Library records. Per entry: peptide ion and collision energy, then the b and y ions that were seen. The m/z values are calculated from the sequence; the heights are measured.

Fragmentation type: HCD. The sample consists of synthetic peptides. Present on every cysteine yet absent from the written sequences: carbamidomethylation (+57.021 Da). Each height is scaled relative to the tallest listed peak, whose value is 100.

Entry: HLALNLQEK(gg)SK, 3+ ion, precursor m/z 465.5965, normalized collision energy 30
147.113 <29> [y1]
234.145 <12> [y2]
251.150 <34> [b2]
275.161 <5> [b5++]
322.187 <23> [b3]
331.703 <6> [b6++]
367.196 <1> [y5++]
423.738 <3> [y6++]
435.271 <33> [b4]
460.253 <5> [b8++]
476.283 <23> [y3]
549.314 <100> [b5]
605.325 <57> [y4]
662.398 <21> [b6]
733.384 <24> [y5]
790.457 <3> [b7]
846.468 <5> [y6]
919.500 <2> [b8]

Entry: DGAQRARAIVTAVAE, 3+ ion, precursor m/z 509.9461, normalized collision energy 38
148.060 <67> [y1]
219.098 <36> [y2]
244.093 <1> [b3]
378.199 <3> [b7++]
413.718 <2> [b8++]
470.260 <4> [b9++]
519.794 <6> [b10++]
570.318 <43> [b11++]
605.836 <100> [b12++]
655.370 <37> [b13++]
690.889 <7> [b14++]
1210.665 <2> [b12]

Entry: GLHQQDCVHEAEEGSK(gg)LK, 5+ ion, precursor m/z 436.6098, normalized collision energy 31
147.113 <90> [y1]
171.113 <13> [b2]
197.127 <7> [y4+++]
216.134 <8> [y5+++]
218.619 <7> [b4++]
260.197 <100> [y2]
295.187 <20> [y4++]
308.172 <60> [b3]
323.698 <5> [y5++]
340.162 <13> [b6++]
402.177 <6> [b10+++]
436.230 <93> [b4]
502.335 <47> [y3]
538.241 <28> [b9++]
539.251 <13> [y13+++]
564.289 <18> [b5]
589.367 <99> [y4]
602.762 <48> [b10++]
638.280 <58> [b11++]
646.388 <43> [y5]
679.316 <9> [b6]
702.802 <63> [b12++]
767.323 <8> [b13++]
775.431 <19> [y6]
839.346 <13> [b7]
938.415 <12> [b8]

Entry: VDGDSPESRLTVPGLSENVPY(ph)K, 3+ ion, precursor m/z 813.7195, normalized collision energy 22
147.113 <2> [y1]
215.103 <6> [b2]
272.124 <1> [b3]
387.151 <4> [b4]
474.183 <4> [b5]
487.195 <26> [y3]
579.275 <14> [b11++]
586.264 <4> [y4]
592.273 <100> [y10++]
628.810 <27> [b12++]
641.808 <7> [y11++]
677.336 <3> [b13++]
700.307 <5> [y5]
705.847 <3> [b14++]
762.389 <9> [b15++]
805.905 <4> [b16++]
829.349 <4> [y6]
870.440 <6> [y15++]
916.381 <10> [y7]
927.447 <4> [b18++]
976.982 <18> [b19++]
983.488 <13> [y17++]
1027.004 <11> [y18++]
1086.487 <4> [y9]
1113.028 <13> [y20++]
1157.543 <6> [b11]
1170.541 <5> [y21++]
1183.539 <41> [y10]
1256.612 <38> [b12]
1282.608 <2> [y11]

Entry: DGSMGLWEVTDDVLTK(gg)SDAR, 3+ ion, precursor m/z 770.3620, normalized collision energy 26
173.056 <9> [b2]
175.119 <11> [y1]
246.156 <26> [y2]
260.088 <42> [b3]
345.680 <5> [y5++]
361.183 <6> [y3]
391.128 <6> [b4]
396.204 <12> [y6++]
448.150 <18> [b5]
448.215 <29> [y4]
452.746 <13> [y7++]
561.234 <19> [b6]
617.307 <7> [y10++]
667.831 <18> [y11++]
690.353 <27> [y5]
717.365 <28> [y12++]
781.886 <47> [y13++]
791.401 <57> [y6]
874.926 <100> [y14++]
904.485 <50> [y7]
931.468 <35> [y15++]
959.979 <71> [y16++]
1003.553 <13> [y8]
1025.499 <24> [y17++]
1118.580 <11> [y9]
1233.607 <15> [y10]
1334.655 <35> [y11]

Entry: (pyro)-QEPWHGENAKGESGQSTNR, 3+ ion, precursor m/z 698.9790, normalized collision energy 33
175.119 <10> [y1]
241.082 <3> [b2]
289.162 <3> [y2]
338.135 <11> [b3]
375.180 <1> [y7++]
390.210 <6> [y3]
477.242 <20> [y4]
516.712 <2> [b9++]
524.214 <2> [b4]
532.260 <13> [y10++]
567.779 <6> [y11++]
580.760 <1> [b10++]
605.300 <8> [y5]
609.270 <6> [b11++]
624.800 <6> [y12++]
661.273 <17> [b5]
662.322 <28> [y6]
673.792 <8> [b12++]
689.321 <3> [y13++]
717.308 <2> [b13++]
717.832 <42> [y14++]
749.354 <51> [y7]
786.362 <40> [y15++]
847.337 <10> [b7]
878.396 <17> [y8]
879.401 <12> [y16++]
927.927 <2> [y17++]
935.418 <100> [y9]
961.380 <27> [b8]
1032.417 <27> [b9]
1063.513 <8> [y10]
1160.512 <3> [b10]
1434.657 <2> [y14]

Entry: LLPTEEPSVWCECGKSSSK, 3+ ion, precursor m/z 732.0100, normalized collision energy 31
147.113 <6> [y1]
227.175 <20> [b2]
234.145 <8> [y2]
321.177 <7> [y3]
377.182 <4> [y7++]
408.209 <16> [y4]
441.703 <1> [y8++]
521.718 <11> [y9++]
536.304 <2> [y5]
593.325 <17> [y6]
614.758 <17> [y10++]
664.292 <6> [y11++]
707.808 <8> [y12++]
753.356 <23> [y7]
756.334 <100> [y13++]
820.856 <15> [y14++]
882.399 <26> [y8]
885.377 <26> [y15++]
935.901 <38> [y16++]
984.427 <46> [y17++]
1042.429 <41> [y9]
1228.509 <38> [y10]
1327.577 <5> [y11]
1414.609 <5> [y12]
1511.662 <20> [y13]
1640.704 <2> [y14]

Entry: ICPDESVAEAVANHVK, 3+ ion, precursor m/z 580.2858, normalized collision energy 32
147.113 <27> [y1]
246.181 <11> [y2]
274.122 <84> [b2]
284.664 <3> [y5++]
334.198 <8> [y6++]
369.716 <5> [y7++]
383.240 <23> [y3]
434.238 <3> [y8++]
469.756 <7> [y9++]
497.283 <21> [y4]
562.807 <3> [y11++]
568.320 <74> [y5]
615.244 <3> [b5]
627.328 <8> [y12++]
667.389 <45> [y6]
684.841 <7> [y13++]
702.276 <14> [b6]
733.368 <100> [y14++]
738.426 <62> [y7]
801.345 <11> [b7]
813.383 <10> [y15++]
867.468 <52> [y8]
938.505 <92> [y9]
1037.574 <18> [y10]
1124.606 <18> [y11]
1253.648 <9> [y12]
1368.675 <6> [y13]

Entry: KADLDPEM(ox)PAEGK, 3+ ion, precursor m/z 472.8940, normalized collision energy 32
147.113 <6> [y1]
200.139 <4> [b2]
204.134 <22> [y2]
251.137 <14> [y5++]
315.166 <25> [b3]
320.669 <7> [b6++]
324.655 <3> [y6++]
333.177 <17> [y3]
404.214 <17> [y4]
428.250 <12> [b4]
437.702 <7> [y8++]
501.267 <100> [y5]
543.277 <94> [b5]
640.330 <7> [b6]
648.302 <19> [y6]
769.373 <47> [b7]
777.345 <3> [y7]
874.398 <2> [y8]
916.408 <3> [b8]